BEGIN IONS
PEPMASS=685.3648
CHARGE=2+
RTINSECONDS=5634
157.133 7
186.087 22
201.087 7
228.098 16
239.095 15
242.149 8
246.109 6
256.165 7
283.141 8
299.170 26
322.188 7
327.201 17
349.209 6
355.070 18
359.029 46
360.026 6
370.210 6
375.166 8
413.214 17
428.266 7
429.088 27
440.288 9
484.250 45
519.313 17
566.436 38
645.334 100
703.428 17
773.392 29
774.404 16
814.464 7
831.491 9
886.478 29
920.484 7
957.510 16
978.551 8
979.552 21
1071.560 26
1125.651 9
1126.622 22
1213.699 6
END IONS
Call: (+43.01)-AALNALQPPEFR
Confidence: high
Close rivals: n/a
PTMs: carbamylation on the N-terminus
Calculated mass: 1368.7150 Da
Intensity explained: 46%
Protein match: Vacuolar ATPase assembly integral membrane protein VMA21 (VMA21, Q3ZAQ7)
Position in protein: 7-18
Taxon: Homo sapiens
Order taken from the database: A1-A2, P8-E10, F11-R12
Marked peaks: [(186.09, "b2+"), (242.15, "int LQ"), (299.17, "b3+"), (322.19, "y2+"), (370.21, "int ALNA"), (413.21, "b4+"), (484.25, "b5+"), (645.33, "y5+"), (773.39, "y6+"), (886.48, "y7+"), (957.51, "y8+"), (1071.56, "y9+")]

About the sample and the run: Sample source (organism): Homo sapiens. Sample conditions: strain: NB4; material: cells; medium: RPMI-1640; method: label-free nanoLC-MS/MS, Q Exactive, Top10 HCD. Protein digestion was performed with trypsin. Fragmentation by HCD.